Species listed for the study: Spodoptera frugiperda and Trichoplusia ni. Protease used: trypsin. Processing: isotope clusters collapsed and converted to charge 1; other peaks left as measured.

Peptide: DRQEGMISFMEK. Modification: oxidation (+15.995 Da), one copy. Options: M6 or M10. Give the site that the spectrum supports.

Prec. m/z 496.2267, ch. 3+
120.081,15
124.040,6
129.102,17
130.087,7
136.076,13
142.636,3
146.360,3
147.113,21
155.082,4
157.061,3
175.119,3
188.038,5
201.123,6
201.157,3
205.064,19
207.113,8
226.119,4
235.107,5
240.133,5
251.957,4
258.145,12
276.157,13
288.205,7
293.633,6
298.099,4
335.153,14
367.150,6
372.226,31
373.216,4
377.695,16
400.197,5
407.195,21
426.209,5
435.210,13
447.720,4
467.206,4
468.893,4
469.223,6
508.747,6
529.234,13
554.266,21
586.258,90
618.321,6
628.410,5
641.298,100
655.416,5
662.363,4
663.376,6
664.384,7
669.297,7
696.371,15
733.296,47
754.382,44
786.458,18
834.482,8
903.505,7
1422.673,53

M6 carries the modification: DRQEGM(ox)ISFMEK. y5 at 641.298, b6 at 733.296 and y6 at 754.382: consistent with M6, not with M10.

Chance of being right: 0.99
Interpreted peaks:
ion	m/z
y5	641.298
b5	586.258
b6	733.296
y6	754.382
y4	554.266
y3	407.195
y1	147.113
int(GM(ox))	205.064
y1-H2O	129.102
y6^2	377.695
immonium F	120.081
b4	529.234
y2	276.157
y2-H2O	258.145
int(SF-CO)	207.113
b6-CH4SO	669.297
y1-NH3	130.087
b5^2	293.633
int(IS)	201.123
b6^2	367.150
int(SF)	235.107
b3	400.197
b8^2	467.206